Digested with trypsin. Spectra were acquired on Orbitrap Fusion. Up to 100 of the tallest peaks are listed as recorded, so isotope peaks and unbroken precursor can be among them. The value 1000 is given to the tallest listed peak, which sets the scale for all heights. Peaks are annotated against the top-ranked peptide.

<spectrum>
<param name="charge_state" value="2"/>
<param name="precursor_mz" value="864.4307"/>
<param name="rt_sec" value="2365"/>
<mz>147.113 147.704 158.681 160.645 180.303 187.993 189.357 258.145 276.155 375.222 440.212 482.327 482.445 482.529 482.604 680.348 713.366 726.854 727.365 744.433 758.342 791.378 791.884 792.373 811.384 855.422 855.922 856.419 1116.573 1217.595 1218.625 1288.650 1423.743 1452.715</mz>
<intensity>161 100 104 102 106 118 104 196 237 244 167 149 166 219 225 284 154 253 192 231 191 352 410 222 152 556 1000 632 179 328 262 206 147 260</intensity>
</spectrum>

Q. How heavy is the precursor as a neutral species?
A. 1726.847 Da, the result of (m/z minus 1.00728) times 2.

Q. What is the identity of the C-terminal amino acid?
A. K = lysine.

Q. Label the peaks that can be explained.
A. 147.11 [y1 +K]; 276.16 [y2 +E]; 375.22 [y3 +V]; 744.43 [y6 +NRV]; 1116.57 [y9 +ENE]; 1217.60 [y10 +T]; 1288.65 [y11 +A]; 680.35 [y12^2 +A]; 440.21 [b4]; 1452.72 [b13]; 726.85 [b13^2]; 791.38 [b14^2 +E]; 258.15 [y2-H2O]; 855.42 [parent-H2O^2]; 855.92 [parent-NH3^2]; 791.88 [b14^2 13C]; 856.42 [parent-NH3^2 13C]

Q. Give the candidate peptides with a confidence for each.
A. (pyro)-QKEAATENENRVVEK
Chance of being right: 99%

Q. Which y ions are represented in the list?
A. y1, y2, y3, y6, y9, y10, y11 and y12.

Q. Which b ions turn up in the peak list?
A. b4, b13 and b14.